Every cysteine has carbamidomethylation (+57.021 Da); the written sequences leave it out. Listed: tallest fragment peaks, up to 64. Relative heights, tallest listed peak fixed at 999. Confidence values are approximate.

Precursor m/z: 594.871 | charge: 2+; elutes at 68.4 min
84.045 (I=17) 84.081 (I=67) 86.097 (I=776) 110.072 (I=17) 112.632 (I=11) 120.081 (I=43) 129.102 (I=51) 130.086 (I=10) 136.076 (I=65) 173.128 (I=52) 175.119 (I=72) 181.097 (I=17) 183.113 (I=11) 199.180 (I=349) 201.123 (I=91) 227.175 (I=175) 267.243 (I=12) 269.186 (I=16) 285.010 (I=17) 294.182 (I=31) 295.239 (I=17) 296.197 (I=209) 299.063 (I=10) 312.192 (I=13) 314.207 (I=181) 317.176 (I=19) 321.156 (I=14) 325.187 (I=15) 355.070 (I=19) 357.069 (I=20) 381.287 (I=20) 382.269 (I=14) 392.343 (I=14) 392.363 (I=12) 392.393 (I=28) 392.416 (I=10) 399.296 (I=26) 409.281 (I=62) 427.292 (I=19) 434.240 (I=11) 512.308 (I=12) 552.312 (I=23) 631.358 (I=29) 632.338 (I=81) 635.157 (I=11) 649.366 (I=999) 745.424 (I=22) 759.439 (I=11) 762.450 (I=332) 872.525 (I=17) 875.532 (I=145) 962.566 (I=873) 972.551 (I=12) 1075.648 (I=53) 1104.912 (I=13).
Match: LLSLLPTLYR [99%]
Mods: none
Formula: C57H97N13O14
Theoretical neutral mass: 1187.7278 Da
Intensity explained: 90%
Bond coverage: 7 of 9
Organism: Schistosoma mansoni
Neutral mass: 1187.727 Da
Residues whose order the peaks leave open: T7-Y9
Marked peaks: 86.097 (immonium L/I), 136.076 (immonium Y), 173.128 (LS-CO internal), 175.119 (y1), 183.113 (LS-H2O internal), 199.180 (a2), 201.123 (LS internal), 227.175 (b2), 294.182 (LPT-H2O internal), 296.197 (b3-H2O), 312.192 (LPT internal), 314.207 (b3), 321.156 (y2-NH3), 325.187 (y5^2), 399.296 (a4), 409.281 (b4-H2O), 427.292 (b4), 434.240 (y3-NH3), 552.312 (y4), 631.358 (y5-H2O), 632.338 (y5-NH3), 649.366 (y5), 745.424 (y6-NH3), 762.450 (y6), 875.532 (y7), 962.566 (y8), 1075.648 (y9)

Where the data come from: Biological source: Schistosoma mansoni. Digestion: trypsin.